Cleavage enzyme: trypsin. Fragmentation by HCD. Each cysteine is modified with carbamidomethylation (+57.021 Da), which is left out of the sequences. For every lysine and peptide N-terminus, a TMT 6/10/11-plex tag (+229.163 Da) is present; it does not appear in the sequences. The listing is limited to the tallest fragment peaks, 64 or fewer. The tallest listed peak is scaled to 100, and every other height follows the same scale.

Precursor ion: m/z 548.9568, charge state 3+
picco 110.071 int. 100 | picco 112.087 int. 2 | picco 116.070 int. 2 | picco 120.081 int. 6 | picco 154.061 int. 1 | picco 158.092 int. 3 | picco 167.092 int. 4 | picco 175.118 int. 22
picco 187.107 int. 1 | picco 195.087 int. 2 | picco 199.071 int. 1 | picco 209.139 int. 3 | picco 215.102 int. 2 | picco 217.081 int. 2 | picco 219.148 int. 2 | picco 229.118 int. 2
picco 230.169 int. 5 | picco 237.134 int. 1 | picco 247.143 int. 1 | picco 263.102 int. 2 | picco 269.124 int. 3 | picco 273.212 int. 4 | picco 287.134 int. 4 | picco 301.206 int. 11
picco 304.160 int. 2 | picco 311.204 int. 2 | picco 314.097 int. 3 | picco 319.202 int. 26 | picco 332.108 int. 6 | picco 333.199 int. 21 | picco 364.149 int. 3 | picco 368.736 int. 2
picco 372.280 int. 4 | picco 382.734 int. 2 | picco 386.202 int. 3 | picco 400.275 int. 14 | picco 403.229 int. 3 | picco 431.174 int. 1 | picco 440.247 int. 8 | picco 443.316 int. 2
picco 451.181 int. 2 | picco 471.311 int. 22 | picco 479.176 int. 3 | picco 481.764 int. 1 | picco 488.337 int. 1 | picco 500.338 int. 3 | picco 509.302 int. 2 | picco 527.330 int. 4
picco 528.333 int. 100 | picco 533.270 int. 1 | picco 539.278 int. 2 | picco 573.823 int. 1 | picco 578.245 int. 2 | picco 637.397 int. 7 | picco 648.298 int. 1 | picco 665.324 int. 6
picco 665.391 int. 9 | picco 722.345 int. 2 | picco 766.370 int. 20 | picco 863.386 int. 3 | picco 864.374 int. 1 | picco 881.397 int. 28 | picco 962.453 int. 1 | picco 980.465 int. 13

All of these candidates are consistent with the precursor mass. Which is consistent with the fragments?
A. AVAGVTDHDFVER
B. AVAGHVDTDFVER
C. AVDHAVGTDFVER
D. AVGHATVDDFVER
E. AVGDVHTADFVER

Answer: B
How many b and y ions does each candidate match? 8 for A, 15 for B, 8 for C, 9 for D and 6 for E.

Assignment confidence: almost certain, 99%
Assigned peaks: 110.071: imm. H; 112.087: imm. R-NH3; 120.081: imm. F; 158.092: y1-NH3; 167.092: int GH-CO; 175.118: y1; 187.107: int VD-CO; 195.087: int GH; 199.071: int DT-H2O; 209.139: int HV-CO; 215.102: int VD; 217.081: int DT; 219.148: int FV-CO; 229.118: int VE; 230.169: intact tag; 237.134: int HV; 247.143: int FV; 263.102: int DF; 273.212: a1; 287.134: y2-NH3; 301.206: b1; 304.160: y2; 314.097: int DTD-H2O; 332.108: int DTD; 333.199: b5++; 364.149: int TDF; 372.280: a2; 382.734: b6++; 386.202: y3-NH3; 400.275: b2; 403.229: y3; 431.174: int VDTD; 440.247: b7++; 443.316: a3; 471.311: b3; 479.176: int DTDF; 481.764: b8-H2O++; 500.338: a4; 528.333: b4; 533.270: y4-NH3; 539.278: b9-H2O++; 637.397: a5; 648.298: y5-NH3; 665.324: y5; 665.391: b5; 766.370: y6; 863.386: y7-H2O; 864.374: y7-NH3; 881.397: y7; 962.453: y8-H2O; 980.465: y8